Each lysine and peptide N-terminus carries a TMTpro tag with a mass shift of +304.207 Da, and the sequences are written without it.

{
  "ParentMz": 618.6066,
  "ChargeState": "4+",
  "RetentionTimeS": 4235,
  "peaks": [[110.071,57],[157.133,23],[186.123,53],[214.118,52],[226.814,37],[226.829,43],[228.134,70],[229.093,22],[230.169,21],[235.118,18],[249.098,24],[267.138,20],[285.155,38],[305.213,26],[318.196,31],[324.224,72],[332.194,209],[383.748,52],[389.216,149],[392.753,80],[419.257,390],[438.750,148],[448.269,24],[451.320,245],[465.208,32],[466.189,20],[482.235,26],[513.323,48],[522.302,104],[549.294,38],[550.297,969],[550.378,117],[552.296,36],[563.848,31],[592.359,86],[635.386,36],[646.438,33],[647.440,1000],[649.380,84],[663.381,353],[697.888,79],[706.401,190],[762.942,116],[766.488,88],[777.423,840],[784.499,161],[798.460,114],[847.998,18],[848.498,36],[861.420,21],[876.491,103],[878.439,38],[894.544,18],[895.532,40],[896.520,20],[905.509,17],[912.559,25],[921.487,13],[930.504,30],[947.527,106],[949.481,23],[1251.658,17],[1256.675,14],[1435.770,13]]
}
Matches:
* NMINVALNNGTLQHPVK	almost certain
Molecular formula: C96[13C]14H185N27[15N]4O30S
Monoisotopic mass: 2470.3975 Da
Precursor error: -0.1 ppm
Matched intensity: 82%
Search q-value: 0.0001
Measured neutral mass: 2470.397 Da
Residues the ladder does not order: P15-V16
What each peak is: 110.071 imm H, 186.123 internal NV-CO, 214.118 internal NV, 228.134 internal IN, 229.093 internal NN, 235.118 internal HP, 285.155 internal NVA, 305.213 cleaved tag, 324.224 y3++, 392.753 y4++, 419.257 b1, 448.269 y5-NH3++, 451.320 y1, 513.323 y6++, 522.302 a2, 550.297 b2, 563.848 y7++, 592.359 y8++, 635.386 a3, 647.440 y3, 649.380 y9++, 663.381 b3, 697.888 y10-NH3++, 706.401 y10++, 762.942 y11++, 766.488 y4-H2O, 777.423 b4, 784.499 y4, 798.460 y12++, 847.998 y13++, 848.498 a5, 876.491 b5, 895.532 y5-NH3, 912.559 y5, 930.504 b6-NH3, 947.527 b6

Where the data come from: enzyme=trypsin. Instrument = Orbitrap Fusion Lumos.